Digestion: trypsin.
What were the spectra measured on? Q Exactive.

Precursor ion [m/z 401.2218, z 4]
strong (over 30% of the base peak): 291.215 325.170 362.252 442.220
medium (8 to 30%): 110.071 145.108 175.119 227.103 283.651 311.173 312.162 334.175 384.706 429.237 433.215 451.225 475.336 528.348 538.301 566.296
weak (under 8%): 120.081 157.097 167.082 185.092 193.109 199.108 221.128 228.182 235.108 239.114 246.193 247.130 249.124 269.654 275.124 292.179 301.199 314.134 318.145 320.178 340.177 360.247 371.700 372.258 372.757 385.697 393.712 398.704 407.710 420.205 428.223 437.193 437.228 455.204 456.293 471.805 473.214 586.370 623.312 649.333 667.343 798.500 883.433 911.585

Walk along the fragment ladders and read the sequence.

Since the precursor at m/z 401.2218 has charge 4+, its neutral mass is 1600.858 Da.

Stepping through the y ions from the C-terminus, beginning from water plus a proton (19.018):
y1 291.215: +272.197 = K(+144.10)
y2 362.252: +71.037 = A
y3 475.336: +113.084 = L/I
Mass difference, last y ion to MH+: 1126.53 = unidentified residues

b ions, from the N-terminus, starting at a proton (1.007):
b1 292.179: +291.172 = F with the terminal +144.10
b2 429.237: +137.058 = H
b3 566.296: +137.059 = H
b4 667.343: +101.047 = T

Between the cleavages of b 667.343 and y 475.336, by the precursor mass: 460.19 = unidentified residues

So far the sequence reads (itraq4)-FHHT[460.19]LAK(itraq4), with masses in place of the unread parts. L stands for leucine or isoleucine, which have the same mass.

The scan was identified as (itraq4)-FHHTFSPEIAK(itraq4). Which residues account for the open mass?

- FSPE: calculated 460.196, observed 460.19
Peptide mass: 1600.861 Da (calculated).

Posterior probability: 99%
Annotated peaks:
  362.252 y2
  291.215 y1
  442.220 b6-H2O++
  325.170 b4-H2O++
  429.237 b2
  334.175 b4++
  110.071 Imm-H
  283.651 b3++
  451.225 b6++
  475.336 y3
  227.103 internal PE
  145.108 cleaved tag
  566.296 b3
  538.301 a3
  120.081 Imm-F
  398.704 b5-H2O++
  199.108 internal PE-CO
  407.710 b5++
  649.333 b4-H2O
  292.179 b1
  185.092 internal SP
  883.433 b6-H2O
  221.128 internal TF-CO
  239.114 internal HT
  275.124 internal HH
  314.134 internal SPE
  157.097 internal SP-CO
  473.214 internal HTFS
  667.343 b4
  235.108 internal FS
  247.130 internal HH-CO
  167.082 internal SP-H2O
  586.370 y4-H2O
  249.124 internal TF